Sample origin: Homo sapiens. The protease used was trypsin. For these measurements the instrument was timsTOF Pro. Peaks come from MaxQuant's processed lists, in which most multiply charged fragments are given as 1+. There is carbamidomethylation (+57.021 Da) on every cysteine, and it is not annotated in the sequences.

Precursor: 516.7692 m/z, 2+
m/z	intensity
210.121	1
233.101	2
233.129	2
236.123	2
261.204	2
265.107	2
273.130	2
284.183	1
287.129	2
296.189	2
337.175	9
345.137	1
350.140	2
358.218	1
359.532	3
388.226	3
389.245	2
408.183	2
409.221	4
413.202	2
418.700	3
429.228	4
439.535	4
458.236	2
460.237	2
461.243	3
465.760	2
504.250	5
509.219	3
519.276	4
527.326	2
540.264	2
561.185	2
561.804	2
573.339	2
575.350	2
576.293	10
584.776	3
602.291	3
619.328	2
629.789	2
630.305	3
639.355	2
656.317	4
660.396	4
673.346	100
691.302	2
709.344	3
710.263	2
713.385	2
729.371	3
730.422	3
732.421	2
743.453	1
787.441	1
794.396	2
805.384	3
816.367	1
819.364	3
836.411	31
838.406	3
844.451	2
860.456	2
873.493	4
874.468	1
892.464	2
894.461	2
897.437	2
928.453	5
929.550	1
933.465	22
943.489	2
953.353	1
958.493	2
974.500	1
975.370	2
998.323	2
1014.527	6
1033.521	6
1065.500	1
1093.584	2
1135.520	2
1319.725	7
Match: VPYPGMVNR
ID confidence: 0.99
PTMs: none; Chemical formula: C46H73N13O12S; Monoisotopic mass: 1031.5222 Da; Mass error: +1.6 ppm; Cleavages seen: 6 of 8; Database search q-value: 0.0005; Measured neutral mass: 1031.524 Da; Order not shown by the fragments: V7-R9
Ions assigned: y3 at 388.226; y4 at 519.276; y5 at 576.293; y6 at 673.346; y6 2+ at 337.175; y7 at 836.411; y7 2+ at 418.700; y8 at 933.465; y6-NH3 at 656.317